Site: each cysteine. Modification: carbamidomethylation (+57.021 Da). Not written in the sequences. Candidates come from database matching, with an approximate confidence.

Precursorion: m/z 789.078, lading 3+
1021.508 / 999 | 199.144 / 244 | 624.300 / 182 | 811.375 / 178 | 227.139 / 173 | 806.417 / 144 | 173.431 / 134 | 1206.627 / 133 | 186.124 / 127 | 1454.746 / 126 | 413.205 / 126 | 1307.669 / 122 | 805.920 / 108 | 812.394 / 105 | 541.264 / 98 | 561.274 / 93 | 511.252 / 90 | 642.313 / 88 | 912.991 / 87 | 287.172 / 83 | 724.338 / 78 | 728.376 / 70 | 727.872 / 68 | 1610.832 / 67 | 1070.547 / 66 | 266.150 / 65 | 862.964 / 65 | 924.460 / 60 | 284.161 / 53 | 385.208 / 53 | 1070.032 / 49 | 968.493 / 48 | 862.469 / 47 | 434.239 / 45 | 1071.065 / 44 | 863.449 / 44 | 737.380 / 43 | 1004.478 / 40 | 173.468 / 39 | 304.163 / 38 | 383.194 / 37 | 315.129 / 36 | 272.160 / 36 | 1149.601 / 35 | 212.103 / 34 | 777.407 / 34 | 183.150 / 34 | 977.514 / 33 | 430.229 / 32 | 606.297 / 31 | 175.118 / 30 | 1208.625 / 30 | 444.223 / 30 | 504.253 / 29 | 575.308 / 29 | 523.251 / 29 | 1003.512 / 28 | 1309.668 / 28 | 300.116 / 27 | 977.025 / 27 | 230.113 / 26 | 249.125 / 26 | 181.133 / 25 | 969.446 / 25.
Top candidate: (+26.02)-LSGEQTIGVFTGKPLSYGGSQGR
Probability correct: 0.80
Neutral mass: 2364.212 Da
What each peak is: {"175.118": "y1", "504.253": "y5", "561.274": "y6", "724.338": "y7", "811.375": "y8", "924.460": "y9", "1021.508": "y10", "511.252": "y10 2+", "1149.601": "y11", "575.308": "y11 2+", "1206.627": "y12", "1307.669": "y13", "1454.746": "y14", "727.872": "y14 2+", "777.407": "y15 2+", "1610.832": "y16", "805.920": "y16 2+", "862.469": "y17 2+", "912.991": "y18 2+", "977.025": "y19 2+", "1070.032": "y21 2+", "227.139": "b2", "284.161": "b3", "413.205": "b4", "541.264": "b5", "642.313": "b6", "1003.512": "b20 2+", "1004.478": "y10-NH3", "968.493": "y19-NH3 2+", "266.150": "b3-H2O", "523.251": "b5-H2O", "624.300": "b6-H2O", "737.380": "b7-H2O", "199.144": "a2", "385.208": "a4", "186.124": "int(GK)", "212.103": "int(QT-H2O)", "230.113": "int(QT)", "249.125": "int(FT)", "272.160": "int(TIG)", "287.172": "int(TGK)", "315.129": "int(GEQ)", "434.239": "int(FTGK)", "728.376": "y14 2+ 13C", "806.417": "y16 2+ 13C", "862.964": "y17 2+ 13C"}

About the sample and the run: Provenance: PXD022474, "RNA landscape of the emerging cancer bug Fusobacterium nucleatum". The specimen is from Fusobacterium nucleatum subsp. nucleatum ATCC 23726. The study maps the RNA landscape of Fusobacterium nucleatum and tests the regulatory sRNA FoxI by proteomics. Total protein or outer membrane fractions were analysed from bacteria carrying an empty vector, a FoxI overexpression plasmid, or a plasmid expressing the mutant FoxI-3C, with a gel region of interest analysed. Protein cleavage by trypsin. How were the spectra acquired? On Orbitrap Fusion, using HCD.